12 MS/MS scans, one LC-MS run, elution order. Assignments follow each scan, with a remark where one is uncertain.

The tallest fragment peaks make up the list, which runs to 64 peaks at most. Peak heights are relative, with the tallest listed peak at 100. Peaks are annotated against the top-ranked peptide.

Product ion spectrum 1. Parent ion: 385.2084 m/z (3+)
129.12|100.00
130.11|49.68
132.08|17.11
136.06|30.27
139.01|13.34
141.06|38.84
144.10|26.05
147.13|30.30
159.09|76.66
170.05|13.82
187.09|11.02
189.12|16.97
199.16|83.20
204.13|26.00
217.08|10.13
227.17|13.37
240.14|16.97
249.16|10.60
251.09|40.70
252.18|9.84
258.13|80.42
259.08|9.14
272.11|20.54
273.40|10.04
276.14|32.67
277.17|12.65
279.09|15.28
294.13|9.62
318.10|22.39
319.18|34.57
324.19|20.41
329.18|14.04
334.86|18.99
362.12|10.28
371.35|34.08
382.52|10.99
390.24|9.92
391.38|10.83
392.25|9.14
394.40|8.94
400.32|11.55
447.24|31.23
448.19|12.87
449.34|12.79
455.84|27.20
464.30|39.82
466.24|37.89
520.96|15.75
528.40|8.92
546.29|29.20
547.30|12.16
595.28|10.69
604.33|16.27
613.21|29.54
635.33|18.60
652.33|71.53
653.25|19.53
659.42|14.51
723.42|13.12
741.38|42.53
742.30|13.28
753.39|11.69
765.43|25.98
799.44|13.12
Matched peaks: 147.13 y1 +K, 276.14 y2 +E, 391.38 y3 +D, 604.33 y5 +RG, 741.38 y6 +H, 371.35 y6^2+, 464.30 y7^2+ +W, 520.96 y8^2+ +L, 227.17 b2 +LL, 382.52 b6^2+, 129.12 y1-H2O, 199.16 a2, 159.09 immonium W, 742.30 y6 M+1
Plausible peptides:
1) LLWHRGDEK: 99%
Chemical formula: C52H80N16O14
Calculated monoisotopic mass: 1152.6040 Da
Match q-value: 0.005
Order taken from the database: R5-G6

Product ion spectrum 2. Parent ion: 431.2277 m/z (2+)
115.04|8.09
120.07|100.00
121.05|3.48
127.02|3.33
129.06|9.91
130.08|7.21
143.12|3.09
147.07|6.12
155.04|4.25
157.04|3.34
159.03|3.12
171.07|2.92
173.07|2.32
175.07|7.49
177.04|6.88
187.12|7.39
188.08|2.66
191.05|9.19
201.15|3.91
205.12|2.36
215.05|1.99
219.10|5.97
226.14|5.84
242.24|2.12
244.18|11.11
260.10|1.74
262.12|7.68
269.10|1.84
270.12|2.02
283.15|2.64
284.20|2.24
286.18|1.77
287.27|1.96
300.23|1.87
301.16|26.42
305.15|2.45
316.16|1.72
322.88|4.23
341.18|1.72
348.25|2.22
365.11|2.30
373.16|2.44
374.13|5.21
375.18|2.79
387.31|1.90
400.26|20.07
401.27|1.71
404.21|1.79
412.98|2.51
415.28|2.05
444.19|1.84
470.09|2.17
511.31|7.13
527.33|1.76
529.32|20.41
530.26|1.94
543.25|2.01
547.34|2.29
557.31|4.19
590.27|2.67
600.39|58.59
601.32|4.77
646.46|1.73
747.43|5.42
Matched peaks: 147.07 y1 +K, 244.18 y2 +P, 301.16 y3 +G, 400.26 y4 +V, 529.32 y5 +E, 600.39 y6 +A, 747.43 y7 +F, 115.04 b2 +GG, 262.12 b3 +F, 129.06 y1-H2O, 226.14 y2-H2O, 283.15 y3-H2O, 511.31 y5-H2O, 543.25 b6-H2O, 305.15 a4, 590.27 a7, 120.07 immonium F, 401.27 y4 M+1, 530.26 y5 M+1, 601.32 y6 M+1
Plausible peptides:
1) GGFAEVGPK: 99%
Chemical formula: C39H60N10O12
Calculated monoisotopic mass: 860.4392 Da
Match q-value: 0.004
Order taken from the database: none

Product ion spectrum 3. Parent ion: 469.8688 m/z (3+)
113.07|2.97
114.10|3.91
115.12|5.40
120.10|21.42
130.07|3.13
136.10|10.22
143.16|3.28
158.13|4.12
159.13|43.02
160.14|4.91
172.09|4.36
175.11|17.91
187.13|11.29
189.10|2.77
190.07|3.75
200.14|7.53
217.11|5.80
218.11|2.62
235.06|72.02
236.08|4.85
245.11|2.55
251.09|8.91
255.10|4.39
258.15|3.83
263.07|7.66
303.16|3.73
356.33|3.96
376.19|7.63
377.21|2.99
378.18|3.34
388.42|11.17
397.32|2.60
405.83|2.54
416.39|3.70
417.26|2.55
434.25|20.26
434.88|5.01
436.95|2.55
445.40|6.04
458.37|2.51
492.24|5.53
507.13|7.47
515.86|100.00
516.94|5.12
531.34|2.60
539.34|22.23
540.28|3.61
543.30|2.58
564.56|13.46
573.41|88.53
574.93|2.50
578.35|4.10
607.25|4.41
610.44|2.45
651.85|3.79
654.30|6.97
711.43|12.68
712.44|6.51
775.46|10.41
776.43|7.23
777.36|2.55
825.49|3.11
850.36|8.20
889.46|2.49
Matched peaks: 175.11 y1 +R, 376.19 y4 +GSG, 539.34 y5 +Y, 654.30 y6 +D, 405.83 y7^2+ +R, 434.25 y8^2+ +G, 515.86 y9^2+ +Y, 573.41 y10^2+ +D, 263.07 b2 +DF, 158.13 y1-NH3, 850.36 y8-NH3, 245.11 b2-H2O, 235.06 a2, 564.56 y10-H2O^2+ or y10-NH3^2+, 120.10 immonium F, 136.10 immonium Y, 540.28 y5 M+1
Plausible peptides:
1) DFDYGRDYGSGR: 98%
Chemical formula: C60H82N18O22
Calculated monoisotopic mass: 1406.5851 Da
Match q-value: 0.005
Order taken from the database: D1-F2, G9-G11

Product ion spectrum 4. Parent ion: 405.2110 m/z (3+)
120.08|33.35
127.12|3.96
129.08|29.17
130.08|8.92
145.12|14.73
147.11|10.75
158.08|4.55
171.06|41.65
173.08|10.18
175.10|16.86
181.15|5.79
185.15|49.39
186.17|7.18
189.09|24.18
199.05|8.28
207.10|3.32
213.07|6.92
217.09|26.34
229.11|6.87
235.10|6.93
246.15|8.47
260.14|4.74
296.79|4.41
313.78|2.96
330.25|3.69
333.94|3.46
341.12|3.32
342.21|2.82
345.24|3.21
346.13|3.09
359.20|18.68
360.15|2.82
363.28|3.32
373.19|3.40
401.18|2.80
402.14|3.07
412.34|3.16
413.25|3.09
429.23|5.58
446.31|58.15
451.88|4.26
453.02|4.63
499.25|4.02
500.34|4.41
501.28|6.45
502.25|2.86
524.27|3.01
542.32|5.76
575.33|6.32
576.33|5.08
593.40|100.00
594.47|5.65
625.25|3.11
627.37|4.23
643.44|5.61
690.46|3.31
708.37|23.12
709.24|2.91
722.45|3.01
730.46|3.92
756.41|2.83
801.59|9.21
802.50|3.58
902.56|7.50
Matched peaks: none
Plausible peptides: none found

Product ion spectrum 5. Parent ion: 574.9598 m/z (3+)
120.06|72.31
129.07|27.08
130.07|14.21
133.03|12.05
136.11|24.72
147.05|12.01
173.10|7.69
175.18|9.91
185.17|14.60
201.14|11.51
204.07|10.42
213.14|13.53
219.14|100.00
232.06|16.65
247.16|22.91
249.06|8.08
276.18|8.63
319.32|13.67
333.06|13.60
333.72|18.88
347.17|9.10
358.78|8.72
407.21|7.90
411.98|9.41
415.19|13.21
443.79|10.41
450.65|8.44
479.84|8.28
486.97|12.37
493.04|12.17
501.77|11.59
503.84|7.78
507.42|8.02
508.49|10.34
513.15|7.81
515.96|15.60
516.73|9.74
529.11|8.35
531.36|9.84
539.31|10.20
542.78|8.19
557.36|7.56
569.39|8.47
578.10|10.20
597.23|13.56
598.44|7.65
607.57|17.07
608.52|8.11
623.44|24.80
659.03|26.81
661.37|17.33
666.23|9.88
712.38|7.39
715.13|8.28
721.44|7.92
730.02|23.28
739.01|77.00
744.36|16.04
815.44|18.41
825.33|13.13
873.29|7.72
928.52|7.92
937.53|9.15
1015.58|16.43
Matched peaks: 147.05 y1 +K, 744.36 y6, 815.44 y7 +A, 928.52 y8 +I, 1015.58 y9 +S, 508.49 y9^2+, 623.44 y11^2+ +TE, 659.03 y12^2+ +A, 739.01 y13^2+ +C(cam), 247.16 b2 +FV, 407.21 b3 +C(cam), 129.07 y1-H2O, 219.14 a2, 120.06 immonium F
Plausible peptides:
1) FVC(cam)ATESIAHANFKK: 99%
Chemical formula: C77H119N21O22S
Calculated monoisotopic mass: 1721.8559 Da
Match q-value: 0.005
Order taken from the database: F1-V2, T5-E6, H10-K14

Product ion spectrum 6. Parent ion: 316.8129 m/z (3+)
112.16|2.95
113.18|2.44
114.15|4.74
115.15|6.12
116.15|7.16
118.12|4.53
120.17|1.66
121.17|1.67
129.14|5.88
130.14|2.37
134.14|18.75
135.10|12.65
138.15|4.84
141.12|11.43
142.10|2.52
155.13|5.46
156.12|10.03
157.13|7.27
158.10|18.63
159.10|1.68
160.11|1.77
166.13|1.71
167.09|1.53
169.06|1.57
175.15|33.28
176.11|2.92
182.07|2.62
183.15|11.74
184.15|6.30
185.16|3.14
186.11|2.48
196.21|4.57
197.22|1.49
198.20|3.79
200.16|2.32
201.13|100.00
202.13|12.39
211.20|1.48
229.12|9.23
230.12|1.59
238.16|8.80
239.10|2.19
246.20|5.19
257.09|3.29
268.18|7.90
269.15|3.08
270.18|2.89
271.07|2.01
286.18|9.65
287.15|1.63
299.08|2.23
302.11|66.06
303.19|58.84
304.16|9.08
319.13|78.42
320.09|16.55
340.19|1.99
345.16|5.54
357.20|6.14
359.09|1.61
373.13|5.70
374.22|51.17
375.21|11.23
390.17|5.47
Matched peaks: none
Plausible peptides: unidentified

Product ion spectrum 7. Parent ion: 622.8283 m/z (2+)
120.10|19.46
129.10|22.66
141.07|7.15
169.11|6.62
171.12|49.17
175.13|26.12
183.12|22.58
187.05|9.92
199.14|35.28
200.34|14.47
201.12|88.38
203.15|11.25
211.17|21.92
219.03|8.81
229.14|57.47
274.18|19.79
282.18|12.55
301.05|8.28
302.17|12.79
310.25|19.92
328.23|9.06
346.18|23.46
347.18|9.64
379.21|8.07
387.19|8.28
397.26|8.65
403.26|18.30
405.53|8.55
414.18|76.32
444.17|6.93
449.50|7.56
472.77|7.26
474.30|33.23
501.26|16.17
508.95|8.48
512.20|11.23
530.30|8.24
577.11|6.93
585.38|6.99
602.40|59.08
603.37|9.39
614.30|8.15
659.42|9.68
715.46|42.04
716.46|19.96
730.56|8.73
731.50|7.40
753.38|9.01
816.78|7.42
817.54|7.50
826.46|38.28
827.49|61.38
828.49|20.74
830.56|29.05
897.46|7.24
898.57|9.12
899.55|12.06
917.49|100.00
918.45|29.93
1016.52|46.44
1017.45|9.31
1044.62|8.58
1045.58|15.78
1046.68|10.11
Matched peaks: none
Plausible peptides: unknown

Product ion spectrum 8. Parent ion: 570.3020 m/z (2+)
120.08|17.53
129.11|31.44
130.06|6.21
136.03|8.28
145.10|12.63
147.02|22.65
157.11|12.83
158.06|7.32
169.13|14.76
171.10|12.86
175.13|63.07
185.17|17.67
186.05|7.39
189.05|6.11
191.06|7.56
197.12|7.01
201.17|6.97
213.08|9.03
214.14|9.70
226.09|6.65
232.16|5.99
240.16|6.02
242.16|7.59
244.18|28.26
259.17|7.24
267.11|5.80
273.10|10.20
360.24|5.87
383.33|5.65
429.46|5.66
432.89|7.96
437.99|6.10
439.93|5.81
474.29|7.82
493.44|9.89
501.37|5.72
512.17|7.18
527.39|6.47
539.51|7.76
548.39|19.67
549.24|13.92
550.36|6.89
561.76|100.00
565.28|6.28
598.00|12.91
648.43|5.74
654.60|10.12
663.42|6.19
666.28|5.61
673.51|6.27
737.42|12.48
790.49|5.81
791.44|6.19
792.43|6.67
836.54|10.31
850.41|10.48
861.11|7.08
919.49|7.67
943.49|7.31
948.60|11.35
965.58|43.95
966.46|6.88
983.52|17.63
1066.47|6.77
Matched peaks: 175.13 y1 +R, 474.29 y4 +ALD, 836.54 y8, 983.52 y9 +F, 565.28 b5, 666.28 b6 +T, 737.42 b7 +A, 850.41 b8 +L, 965.58 b9 +D, 157.11 y1-H2O, 273.10 y2-NH3, 548.39 b5-NH3, 648.43 b6-H2O, 129.11 a1, 561.76 parent-H2O^2+, 120.08 immonium F
Plausible peptides:
1) RFGGFTALDR: 98%
Chemical formula: C51H78N16O14
Calculated monoisotopic mass: 1138.5883 Da
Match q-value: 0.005
Order taken from the database: G3-F5

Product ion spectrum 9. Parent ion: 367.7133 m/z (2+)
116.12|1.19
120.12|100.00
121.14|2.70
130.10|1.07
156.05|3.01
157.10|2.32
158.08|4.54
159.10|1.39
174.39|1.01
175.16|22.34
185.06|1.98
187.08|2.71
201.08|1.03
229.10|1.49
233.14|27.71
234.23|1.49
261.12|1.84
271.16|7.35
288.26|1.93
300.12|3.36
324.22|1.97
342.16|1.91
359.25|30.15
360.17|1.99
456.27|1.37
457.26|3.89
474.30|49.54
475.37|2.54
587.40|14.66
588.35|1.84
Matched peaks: none
Plausible peptides: unassigned

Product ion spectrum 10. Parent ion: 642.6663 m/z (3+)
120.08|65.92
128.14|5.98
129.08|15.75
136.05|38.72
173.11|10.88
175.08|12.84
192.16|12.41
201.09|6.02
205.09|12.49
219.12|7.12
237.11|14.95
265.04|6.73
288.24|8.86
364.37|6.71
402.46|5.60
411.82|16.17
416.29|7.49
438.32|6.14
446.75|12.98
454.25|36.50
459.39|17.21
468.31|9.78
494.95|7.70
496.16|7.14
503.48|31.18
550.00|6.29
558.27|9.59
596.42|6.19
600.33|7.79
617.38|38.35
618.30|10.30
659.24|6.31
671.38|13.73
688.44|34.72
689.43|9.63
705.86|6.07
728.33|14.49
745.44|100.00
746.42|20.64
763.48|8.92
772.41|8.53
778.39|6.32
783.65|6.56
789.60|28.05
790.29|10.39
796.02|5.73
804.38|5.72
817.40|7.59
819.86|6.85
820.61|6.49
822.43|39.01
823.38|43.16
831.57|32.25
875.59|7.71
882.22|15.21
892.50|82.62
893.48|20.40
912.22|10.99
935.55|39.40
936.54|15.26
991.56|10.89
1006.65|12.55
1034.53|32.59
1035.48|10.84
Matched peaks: 175.08 y1 +R, 288.24 y2 +L, 416.29 y3 +Q, 617.38 y5 +NS, 688.44 y6 +A, 745.44 y7 +G, 892.50 y8 +F, 446.75 y8^2+, 882.22 y16^2+, 1034.53 b9, 819.86 b15^2+, 600.33 y5-NH3, 671.38 y6-NH3, 728.33 y7-NH3, 790.29 b7-H2O, 503.48 y9^2+ or y4, 120.08 immonium F, 136.05 immonium Y, 618.30 y5 M+1, 689.43 y6 M+1, 746.42 y7 M+1, 893.48 y8 M+1, 1035.48 b9 M+1
Plausible peptides:
1) YSATRNDLIFGANSQLR: 99%
Chemical formula: C83H132N26O27
Calculated monoisotopic mass: 1924.9755 Da
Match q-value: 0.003
Order taken from the database: S2-I9, N13-S14

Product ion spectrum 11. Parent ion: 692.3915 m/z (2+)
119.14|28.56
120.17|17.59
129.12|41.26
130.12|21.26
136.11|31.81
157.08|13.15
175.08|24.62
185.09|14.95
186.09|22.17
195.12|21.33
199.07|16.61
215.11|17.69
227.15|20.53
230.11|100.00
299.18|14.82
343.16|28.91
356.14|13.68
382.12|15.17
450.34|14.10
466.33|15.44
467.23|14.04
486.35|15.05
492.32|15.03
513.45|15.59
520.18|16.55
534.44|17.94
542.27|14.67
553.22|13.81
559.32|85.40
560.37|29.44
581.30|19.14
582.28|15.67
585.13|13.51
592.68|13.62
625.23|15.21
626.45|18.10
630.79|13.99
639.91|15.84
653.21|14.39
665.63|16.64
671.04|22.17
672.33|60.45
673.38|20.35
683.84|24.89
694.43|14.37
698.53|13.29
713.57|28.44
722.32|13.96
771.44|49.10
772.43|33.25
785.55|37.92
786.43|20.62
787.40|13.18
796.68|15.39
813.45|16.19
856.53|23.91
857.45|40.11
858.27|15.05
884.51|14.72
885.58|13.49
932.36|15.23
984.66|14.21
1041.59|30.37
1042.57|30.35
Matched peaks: 175.08 y1 +R, 559.32 y4 +PTW, 672.33 y5 +L, 785.55 y6 +L, 856.53 y7 +A, 984.66 y8 +Q, 1041.59 y9 +G, 230.11 b2 +TQ, 343.16 b3 +L, 157.08 y1-H2O, 542.27 y4-NH3, 382.12 b4-H2O, 581.30 b6-H2O, 694.43 b7-H2O, 560.37 y4 M+1, 673.38 y5 M+1, 786.43 y6 M+1
Plausible peptides:
1) TQLGQALLPTWR: 99%
Chemical formula: C63H102N18O17
Calculated monoisotopic mass: 1382.7670 Da
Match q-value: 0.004
Order taken from the database: T1-Q2, P9-W11

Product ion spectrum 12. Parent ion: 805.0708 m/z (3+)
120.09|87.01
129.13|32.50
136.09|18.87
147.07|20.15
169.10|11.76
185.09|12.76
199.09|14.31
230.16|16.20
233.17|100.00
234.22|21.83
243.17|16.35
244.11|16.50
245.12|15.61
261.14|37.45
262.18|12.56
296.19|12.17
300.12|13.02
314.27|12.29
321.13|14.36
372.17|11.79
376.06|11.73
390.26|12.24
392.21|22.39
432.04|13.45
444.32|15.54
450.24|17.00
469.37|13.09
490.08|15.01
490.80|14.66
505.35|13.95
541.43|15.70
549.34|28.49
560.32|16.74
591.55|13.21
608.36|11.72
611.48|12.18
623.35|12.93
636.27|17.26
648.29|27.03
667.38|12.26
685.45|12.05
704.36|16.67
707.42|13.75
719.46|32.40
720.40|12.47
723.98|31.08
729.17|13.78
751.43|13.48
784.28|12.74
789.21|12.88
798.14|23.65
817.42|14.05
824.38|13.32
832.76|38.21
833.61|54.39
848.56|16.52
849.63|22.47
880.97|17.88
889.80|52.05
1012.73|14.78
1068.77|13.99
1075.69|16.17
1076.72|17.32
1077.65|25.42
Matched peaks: none
Plausible peptides: no confident match

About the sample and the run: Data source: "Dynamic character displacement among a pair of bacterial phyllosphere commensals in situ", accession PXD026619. The study covers Rhizobium sp. Leaf68 and Sphingomonas sp. Leaf257. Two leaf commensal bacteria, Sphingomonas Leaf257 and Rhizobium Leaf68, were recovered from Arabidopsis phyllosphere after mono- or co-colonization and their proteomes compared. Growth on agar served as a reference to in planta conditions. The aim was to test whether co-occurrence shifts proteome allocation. Protein digestion was performed with trypsin. Spectra were acquired by HCD fragmentation; the instrument was Orbitrap Fusion. The fragment scans are low resolution (about ±0.5 m/z).